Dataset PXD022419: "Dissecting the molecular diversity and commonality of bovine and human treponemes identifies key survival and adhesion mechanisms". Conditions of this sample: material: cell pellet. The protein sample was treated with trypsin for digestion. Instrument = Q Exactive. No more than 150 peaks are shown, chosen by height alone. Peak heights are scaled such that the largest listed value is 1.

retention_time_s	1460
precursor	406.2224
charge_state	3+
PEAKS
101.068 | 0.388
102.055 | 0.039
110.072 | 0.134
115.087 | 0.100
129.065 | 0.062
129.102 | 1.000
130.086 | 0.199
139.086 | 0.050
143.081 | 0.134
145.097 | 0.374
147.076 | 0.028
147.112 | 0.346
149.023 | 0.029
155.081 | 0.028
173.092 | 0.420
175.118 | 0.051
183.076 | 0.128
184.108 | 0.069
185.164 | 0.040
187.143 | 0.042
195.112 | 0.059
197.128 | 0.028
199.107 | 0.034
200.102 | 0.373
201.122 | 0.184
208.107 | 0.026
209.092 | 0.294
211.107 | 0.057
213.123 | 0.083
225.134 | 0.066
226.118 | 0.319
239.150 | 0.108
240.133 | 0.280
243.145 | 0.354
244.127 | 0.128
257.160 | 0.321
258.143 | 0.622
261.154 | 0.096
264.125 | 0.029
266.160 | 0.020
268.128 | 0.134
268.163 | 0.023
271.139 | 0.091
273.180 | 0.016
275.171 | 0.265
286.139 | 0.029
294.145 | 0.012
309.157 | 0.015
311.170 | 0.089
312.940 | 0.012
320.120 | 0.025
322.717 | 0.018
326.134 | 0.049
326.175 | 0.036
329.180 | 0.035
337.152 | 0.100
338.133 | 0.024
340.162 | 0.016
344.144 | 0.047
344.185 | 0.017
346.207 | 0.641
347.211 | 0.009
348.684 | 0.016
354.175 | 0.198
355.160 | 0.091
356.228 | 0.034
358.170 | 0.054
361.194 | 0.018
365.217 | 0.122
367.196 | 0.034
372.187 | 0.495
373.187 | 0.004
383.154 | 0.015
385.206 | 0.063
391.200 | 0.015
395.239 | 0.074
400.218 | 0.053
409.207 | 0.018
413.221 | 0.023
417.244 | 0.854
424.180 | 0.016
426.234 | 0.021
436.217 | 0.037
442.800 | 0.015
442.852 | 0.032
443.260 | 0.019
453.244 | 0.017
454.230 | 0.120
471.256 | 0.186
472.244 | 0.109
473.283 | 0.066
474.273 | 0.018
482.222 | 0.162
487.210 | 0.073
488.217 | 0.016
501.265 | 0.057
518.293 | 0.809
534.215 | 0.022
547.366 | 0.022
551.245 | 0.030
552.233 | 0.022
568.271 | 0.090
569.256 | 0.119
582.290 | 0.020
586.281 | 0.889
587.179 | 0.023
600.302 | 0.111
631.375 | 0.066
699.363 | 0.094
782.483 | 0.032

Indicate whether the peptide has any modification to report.
No, there is none to report.

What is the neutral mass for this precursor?
Mass (neutral) 1215.645 Da, computed as (m/z − 1.00728) × 3.

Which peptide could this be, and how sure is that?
{"NKEVDITAAQK": 0.99}

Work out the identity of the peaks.
102.06 -> imm E; 115.09 -> int. AA-CO; 129.10 -> y1-H2O; 130.09 -> y1-NH3; 143.08 -> int. AA; 145.10 -> int. TA-CO; 147.11 -> y1; 155.08 -> int. TA-H2O; 173.09 -> int. TA; 200.10 -> int. AQ; 225.13 -> b2-H2O; 226.12 -> b2-NH3; 243.15 -> b2; 244.13 -> int. TAA; 257.16 -> y2-H2O; 258.14 -> y2-NH3; 271.14 -> int. AAQ; 275.17 -> y2; 326.13 -> int. EVD-H2O; 329.18 -> y3-NH3; 344.14 -> int. EVD; 346.21 -> y3; 347.21 -> y3 isotope; 354.18 -> b3-H2O; 355.16 -> b3-NH3; 372.19 -> b3; 373.19 -> b3 isotope; 400.22 -> parent-H2O^3; 417.24 -> y4; 443.26 -> a4; 453.24 -> b4-H2O; 454.23 -> b4-NH3; 471.26 -> b4; 501.27 -> y5-NH3; 518.29 -> y5; 568.27 -> b5-H2O; 569.26 -> b5-NH3; 586.28 -> b5; 631.38 -> y6; 699.36 -> b6

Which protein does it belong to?
Peptidyl-prolyl cis-trans isomerase (HMPREF9195_00806, A0AA87TFA8, Treponema medium), residues 92 to 102.

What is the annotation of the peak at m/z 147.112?
m/z 147.112 is due to y1, that is, the last residue (K), charge 1+.

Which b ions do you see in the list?
b2, b3, b4, b5 and b6.

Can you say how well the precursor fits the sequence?
The error is -0.4 ppm, given a calculated m/z of 406.2226.